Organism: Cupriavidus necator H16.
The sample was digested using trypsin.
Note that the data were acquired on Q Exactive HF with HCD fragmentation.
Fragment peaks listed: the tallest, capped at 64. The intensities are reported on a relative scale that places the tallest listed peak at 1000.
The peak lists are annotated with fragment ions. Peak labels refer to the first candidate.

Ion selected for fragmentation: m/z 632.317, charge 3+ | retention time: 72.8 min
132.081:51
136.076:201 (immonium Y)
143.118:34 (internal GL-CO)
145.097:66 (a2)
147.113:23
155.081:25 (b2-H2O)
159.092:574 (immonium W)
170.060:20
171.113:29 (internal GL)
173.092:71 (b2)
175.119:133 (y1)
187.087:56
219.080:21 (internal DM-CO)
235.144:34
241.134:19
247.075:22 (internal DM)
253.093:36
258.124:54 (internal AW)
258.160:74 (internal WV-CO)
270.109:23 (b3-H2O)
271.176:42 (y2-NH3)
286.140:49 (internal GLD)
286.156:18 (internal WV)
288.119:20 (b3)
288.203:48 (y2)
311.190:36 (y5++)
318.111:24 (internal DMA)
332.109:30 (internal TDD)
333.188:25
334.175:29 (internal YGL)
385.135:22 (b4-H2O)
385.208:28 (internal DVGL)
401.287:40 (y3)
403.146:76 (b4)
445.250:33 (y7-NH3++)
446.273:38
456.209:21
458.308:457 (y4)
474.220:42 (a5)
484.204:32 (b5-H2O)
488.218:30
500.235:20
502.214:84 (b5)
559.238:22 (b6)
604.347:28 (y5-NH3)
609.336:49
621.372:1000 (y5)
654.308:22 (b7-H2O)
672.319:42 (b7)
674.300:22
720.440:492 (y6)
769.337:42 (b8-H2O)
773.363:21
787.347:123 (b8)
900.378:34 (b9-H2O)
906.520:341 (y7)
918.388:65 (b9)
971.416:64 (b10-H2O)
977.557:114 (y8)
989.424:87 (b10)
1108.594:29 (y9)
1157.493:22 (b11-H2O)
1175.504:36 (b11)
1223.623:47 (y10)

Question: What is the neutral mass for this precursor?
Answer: A neutral mass of 1893.929 Da follows from (m/z − 1.00728) × 3.

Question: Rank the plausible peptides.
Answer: ATDDVGLDMAWVYGLIR
Certainty: 99%
Other possibilities: nothing close